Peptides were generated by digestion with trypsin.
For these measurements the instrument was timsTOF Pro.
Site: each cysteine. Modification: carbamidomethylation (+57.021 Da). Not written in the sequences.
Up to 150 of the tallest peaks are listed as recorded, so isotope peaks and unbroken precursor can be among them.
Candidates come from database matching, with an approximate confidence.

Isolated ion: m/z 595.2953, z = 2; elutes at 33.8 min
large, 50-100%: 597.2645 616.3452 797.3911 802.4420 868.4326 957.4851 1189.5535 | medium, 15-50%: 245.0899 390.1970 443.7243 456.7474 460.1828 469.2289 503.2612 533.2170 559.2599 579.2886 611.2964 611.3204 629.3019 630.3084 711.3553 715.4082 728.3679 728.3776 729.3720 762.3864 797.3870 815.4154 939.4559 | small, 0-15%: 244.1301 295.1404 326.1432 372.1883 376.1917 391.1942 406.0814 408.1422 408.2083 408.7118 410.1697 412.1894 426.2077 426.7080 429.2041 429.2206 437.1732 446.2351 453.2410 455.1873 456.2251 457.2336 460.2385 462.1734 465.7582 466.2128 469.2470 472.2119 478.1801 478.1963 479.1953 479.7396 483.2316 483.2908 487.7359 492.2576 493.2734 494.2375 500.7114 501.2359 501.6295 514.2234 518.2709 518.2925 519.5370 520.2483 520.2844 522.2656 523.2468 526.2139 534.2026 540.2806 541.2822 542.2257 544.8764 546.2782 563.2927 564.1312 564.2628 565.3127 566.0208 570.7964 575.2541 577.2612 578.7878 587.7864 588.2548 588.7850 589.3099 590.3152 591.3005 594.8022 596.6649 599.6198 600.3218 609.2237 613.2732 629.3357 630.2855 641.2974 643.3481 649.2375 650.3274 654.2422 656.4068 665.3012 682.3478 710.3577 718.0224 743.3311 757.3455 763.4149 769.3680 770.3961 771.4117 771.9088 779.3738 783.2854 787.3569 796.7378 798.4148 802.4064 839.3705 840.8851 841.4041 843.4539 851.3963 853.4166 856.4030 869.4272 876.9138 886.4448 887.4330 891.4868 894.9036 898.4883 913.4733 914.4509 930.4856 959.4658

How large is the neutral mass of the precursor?
By the relation M = (m/z − 1.00728) × 2, M is 1188.576 Da.

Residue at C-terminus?
Residue: aspartate (D).

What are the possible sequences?
QFPGAQVSAAVD
Chance of being right: 99%
Next best: none

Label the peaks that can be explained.
mz,ion
914.4509,y10
501.2359,b5
629.3019,b6
728.3679,b7
815.4154,b8
886.4448,b9
957.4851,b10
483.2316,b5-H2O
611.2964,b6-H2O
710.3577,b7-H2O
711.3553,b7-NH3
797.3911,b8-H2O
868.4326,b9-H2O
939.4559,b10-H2O
540.2806,int PGAQVS
630.3084,b6 isotope
729.3720,b7 isotope

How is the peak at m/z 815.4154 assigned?
m/z 815.4154 is b8: the first 8 residues (QFPGAQVS), charge 1+.

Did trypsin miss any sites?
It has none.